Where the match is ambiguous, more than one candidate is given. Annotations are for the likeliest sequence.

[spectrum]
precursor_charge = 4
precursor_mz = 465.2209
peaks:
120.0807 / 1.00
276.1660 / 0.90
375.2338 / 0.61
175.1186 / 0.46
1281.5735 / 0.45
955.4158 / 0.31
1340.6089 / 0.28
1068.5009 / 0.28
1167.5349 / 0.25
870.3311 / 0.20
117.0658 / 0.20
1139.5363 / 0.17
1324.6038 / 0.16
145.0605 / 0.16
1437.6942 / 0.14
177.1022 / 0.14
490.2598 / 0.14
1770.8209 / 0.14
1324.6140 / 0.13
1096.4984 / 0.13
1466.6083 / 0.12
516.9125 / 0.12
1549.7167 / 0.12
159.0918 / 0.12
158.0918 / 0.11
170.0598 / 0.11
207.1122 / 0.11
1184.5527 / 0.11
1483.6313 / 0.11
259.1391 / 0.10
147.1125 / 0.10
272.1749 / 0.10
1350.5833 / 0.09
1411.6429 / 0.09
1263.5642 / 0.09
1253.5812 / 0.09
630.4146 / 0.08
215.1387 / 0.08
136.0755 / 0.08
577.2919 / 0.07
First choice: unknown

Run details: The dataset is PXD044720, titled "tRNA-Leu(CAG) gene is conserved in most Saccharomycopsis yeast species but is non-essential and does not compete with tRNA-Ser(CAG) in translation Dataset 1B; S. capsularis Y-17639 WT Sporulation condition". Sample species: Saccharomycopsis capsularis. Enzyme used for proteolysis: trypsin. Acquired on Q Exactive. Processing: isotope clusters collapsed and converted to charge 1; other peaks left as measured.